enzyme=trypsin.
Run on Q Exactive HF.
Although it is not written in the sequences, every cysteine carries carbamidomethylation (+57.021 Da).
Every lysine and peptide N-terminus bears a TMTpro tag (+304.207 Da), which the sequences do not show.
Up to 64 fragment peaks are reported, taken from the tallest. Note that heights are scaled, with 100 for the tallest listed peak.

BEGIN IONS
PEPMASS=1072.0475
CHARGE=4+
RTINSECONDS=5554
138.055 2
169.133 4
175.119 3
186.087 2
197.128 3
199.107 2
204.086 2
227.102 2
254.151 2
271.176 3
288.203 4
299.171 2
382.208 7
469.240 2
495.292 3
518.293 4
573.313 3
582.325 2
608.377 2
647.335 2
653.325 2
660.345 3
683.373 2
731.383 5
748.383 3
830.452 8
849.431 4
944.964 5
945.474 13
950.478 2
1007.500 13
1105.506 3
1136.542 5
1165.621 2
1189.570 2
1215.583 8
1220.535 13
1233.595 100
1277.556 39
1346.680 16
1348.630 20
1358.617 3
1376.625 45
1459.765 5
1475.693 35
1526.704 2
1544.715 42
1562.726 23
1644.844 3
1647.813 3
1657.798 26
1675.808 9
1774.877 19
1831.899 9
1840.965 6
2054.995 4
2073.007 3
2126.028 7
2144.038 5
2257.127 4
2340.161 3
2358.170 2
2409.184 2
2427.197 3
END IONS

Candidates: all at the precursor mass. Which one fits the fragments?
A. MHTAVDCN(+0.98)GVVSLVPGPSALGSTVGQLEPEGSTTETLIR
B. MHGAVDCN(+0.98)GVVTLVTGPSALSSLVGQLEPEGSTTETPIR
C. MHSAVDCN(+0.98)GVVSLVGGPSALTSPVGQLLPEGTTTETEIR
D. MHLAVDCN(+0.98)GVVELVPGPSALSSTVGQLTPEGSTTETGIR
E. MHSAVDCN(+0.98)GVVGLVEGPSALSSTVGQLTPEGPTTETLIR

Candidate C.

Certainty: 99%
Peak assignments:
y11: 1233.595
b10: 1376.625
b12-H2O: 1544.715
b9: 1277.556
b11: 1475.693
b13-H2O: 1657.798
b12: 1562.726
a10: 1348.630
b14: 1774.877
y12: 1346.680
b6: 945.474
b8: 1220.535
y9: 1007.500
b13: 1675.808
b15: 1831.899
y11-H2O: 1215.583
b5: 830.452
int PVGQ: 382.208
b19-H2O: 2126.028
y17: 1840.965
b4: 731.383
y13: 1459.765
y10: 1136.542
b16^2+: 944.964
b19: 2144.038
y7: 849.431
b20: 2257.127
y2: 288.203
y4: 518.293
b18-H2O: 2054.995
int PV-CO: 169.133
y15: 1644.844
int PVGQL: 495.292
int PV: 197.128
y2-NH3: 271.176
b2: 573.313
y1: 175.119
b18: 2073.007
y6: 748.383
a13: 1647.813
b21-H2O: 2340.161
b7: 1105.506
b3: 660.345
b22-H2O: 2427.197
b10-H2O: 1358.617
y8: 950.478
int GQL: 299.171
int PE: 227.102
int PE-CO: 199.107
int GQ: 186.087
int PVGQLL: 608.377
y5: 647.335
int PVG: 254.151
b21: 2358.170